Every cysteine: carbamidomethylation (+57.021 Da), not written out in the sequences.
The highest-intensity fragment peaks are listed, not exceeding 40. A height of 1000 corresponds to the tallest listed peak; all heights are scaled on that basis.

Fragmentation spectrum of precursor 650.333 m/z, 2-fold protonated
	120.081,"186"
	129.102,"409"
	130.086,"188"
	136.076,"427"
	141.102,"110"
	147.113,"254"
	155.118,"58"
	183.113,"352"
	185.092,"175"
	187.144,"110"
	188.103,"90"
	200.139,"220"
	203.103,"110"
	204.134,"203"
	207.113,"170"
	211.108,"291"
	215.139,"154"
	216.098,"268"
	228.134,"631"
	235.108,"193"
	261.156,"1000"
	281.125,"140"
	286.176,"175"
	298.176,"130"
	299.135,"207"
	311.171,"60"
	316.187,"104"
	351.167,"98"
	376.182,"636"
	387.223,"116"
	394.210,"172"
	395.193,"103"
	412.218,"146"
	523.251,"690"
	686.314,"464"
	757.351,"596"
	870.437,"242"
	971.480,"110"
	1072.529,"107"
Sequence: INTTIAYFDGGK - 0.99
Modified residues: none
Elemental formula: C59H90N14O19
Intensity explained: 87%
Bond coverage: 10 of 11
Neutral mass: 1298.651 Da
Peptide ends: one end was not made by the enzyme
Fragment ions: 120.081 [F immonium], 129.102 [y1-H2O], 130.086 [y1-NH3], 136.076 [Y immonium], 147.113 [y1], 185.092 [internal-TT-H2O], 187.144 [internal-TI-CO], 188.103 [internal-NT-CO], 200.139 [a2], 203.103 [internal-TT], 204.134 [y2], 207.113 [internal-AY-CO], 211.108 [b2-NH3], 215.139 [internal-TI], 216.098 [internal-NT], 228.134 [b2], 235.108 [internal-AY], 261.156 [y3], 286.176 [internal-TIA], 298.176 [internal-TTI-H2O], 311.171 [b3-H2O], 316.187 [internal-TTI], 376.182 [y4], 387.223 [internal-TTIA], 412.218 [b4-H2O], 523.251 [y5], 686.314 [y6], 757.351 [y7], 870.437 [y8], 971.480 [y9], 1072.529 [y10]

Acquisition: The proteins were cleaved with trypsin. The experiment used Q Exactive as its mass spectrometer.